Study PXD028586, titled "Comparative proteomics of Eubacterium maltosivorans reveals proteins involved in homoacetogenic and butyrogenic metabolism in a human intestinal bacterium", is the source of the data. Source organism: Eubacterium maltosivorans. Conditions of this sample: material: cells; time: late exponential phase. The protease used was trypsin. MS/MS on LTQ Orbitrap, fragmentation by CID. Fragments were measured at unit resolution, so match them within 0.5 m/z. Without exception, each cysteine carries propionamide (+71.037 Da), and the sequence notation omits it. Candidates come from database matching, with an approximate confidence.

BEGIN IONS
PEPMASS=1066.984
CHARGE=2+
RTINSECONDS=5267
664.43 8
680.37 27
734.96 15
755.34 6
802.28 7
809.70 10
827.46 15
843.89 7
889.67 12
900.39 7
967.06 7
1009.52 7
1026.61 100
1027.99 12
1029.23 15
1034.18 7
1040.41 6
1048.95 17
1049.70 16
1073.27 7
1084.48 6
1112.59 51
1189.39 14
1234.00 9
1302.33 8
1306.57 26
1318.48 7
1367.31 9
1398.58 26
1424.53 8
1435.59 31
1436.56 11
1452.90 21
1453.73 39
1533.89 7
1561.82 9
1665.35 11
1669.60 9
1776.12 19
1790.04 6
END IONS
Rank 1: SNGVDVYQGTGEVFPDYSAK
Conf.: 0.90
Matched intensity: 43%
Backbone bonds with an ion: 6 of 19
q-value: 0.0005
Protein match: Dihydrolipoyl dehydrogenase (lpdA, A0A4P9C7H3)
Protein positions: 109-128
Species: Eubacterium maltosivorans
Peak labels: y6 at 680.37 | y7 at 827.46 | y10 at 1112.59 | b12-18 at 1189.39 | b13 at 1306.57 | y13 at 1398.58 | b14-18 at 1435.59 | b14-18 iso1 at 1436.56 | b14 at 1453.73 | b15-17 at 1533.89 | y14 at 1561.82 | y16 at 1776.12